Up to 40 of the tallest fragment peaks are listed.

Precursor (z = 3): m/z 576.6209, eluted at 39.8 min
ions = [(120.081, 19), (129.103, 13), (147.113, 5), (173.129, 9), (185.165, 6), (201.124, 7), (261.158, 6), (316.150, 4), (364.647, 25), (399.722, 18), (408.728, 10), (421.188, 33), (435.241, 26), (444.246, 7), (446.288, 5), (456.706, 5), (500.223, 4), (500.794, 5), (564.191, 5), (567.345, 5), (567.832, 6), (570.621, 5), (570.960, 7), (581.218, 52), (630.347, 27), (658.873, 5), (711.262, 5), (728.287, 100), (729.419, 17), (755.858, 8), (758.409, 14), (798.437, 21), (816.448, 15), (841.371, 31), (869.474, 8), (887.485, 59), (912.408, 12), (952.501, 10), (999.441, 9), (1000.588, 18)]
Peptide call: KLTATDVSALFC[+57.0215]C[+57.0215]NK
Match confidence: near certain
PTMs: carbamidomethylation on C12 and carbamidomethylation on C13; Elemental formula: C73H122N20O24S2; Intensity explained: 85%; Bonds covered: 9 of 14; Measured neutral mass: 1726.841 Da; Order not fixed by the main ion series: K1-D6
Interpreted peaks:
* 120.081 = imm. F
* 129.103 = y1-H2O+
* 147.113 = y1+
* 261.158 = y2+
* 316.150 = internal TDV
* 364.647 = y5++
* 399.722 = b8-H2O++
* 408.728 = b8++
* 421.188 = y3+
* 435.241 = b9-H2O++
* 444.246 = b9++
* 456.706 = y7++
* 500.223 = y8++
* 564.191 = y4-NH3+
* 570.621 = prec-H2O+++
* 570.960 = prec-H2O+++ M+1
* 581.218 = y4+
* 630.347 = b6+
* 711.262 = y5-NH3+
* 728.287 = y5+
* 729.419 = b7+
* 798.437 = b8-H2O+
* 816.448 = b8+
* 841.371 = y6+
* 869.474 = b9-H2O+
* 887.485 = b9+
* 912.408 = y7+
* 999.441 = y8+

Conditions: Recorded for this sample: run type: standard. MS2 fragmentation method: HCD. No biological sample was used; the peptides were synthesised.